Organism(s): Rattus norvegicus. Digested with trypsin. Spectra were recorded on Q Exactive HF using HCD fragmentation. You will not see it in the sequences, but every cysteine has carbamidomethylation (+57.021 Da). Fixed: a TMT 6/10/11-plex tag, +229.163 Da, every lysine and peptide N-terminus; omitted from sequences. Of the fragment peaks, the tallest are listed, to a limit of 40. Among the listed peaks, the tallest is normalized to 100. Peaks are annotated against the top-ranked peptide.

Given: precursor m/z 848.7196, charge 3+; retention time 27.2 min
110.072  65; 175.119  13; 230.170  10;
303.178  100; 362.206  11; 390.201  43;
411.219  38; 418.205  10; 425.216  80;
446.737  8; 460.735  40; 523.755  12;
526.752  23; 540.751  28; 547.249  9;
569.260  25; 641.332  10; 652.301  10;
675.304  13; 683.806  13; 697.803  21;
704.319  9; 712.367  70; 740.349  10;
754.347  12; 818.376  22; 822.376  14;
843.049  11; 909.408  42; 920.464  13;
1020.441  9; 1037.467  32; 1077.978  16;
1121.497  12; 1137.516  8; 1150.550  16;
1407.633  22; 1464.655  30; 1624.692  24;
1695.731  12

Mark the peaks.
y1+ +R 175.119, y2+ +Q 303.178, y3+ +D 418.205, y4+ +E 547.249, y5+ +Q 675.304, y6+ +F 822.376, y7+ +S 909.408, y8+ +Q 1037.467, y9+ +L 1150.550, y11+ +PC 1407.633, y11++ 704.319, y12+ +G 1464.655, y13+ +C 1624.692, y14+ +A 1695.731, y19++ 1077.978, b1+ +C 390.201, b4+ +PPG 641.332, b5+ +A 712.367, b6++ +H 425.216, b7+ +A 920.464, b7++ 460.735, b8++ +C 540.751, b9+ +G 1137.516, b9++ 569.260, b11++ +PC 697.803, b12++ +L 754.347, b13++ +Q 818.376, b18++ 1121.497, y8-NH3+ 1020.441, a1+ 362.206, prec-NH3+++ 843.049, imm. H 110.072, cleaved tag 230.170

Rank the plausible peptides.
CPPGAHACGPCLQSFQEDQR
Confidence: very strong, 99%

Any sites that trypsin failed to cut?
No, none.

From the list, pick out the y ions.
y1, y2, y3, y4, y5, y6, y7, y8, y9, y11, y12, y13, y14 and y19.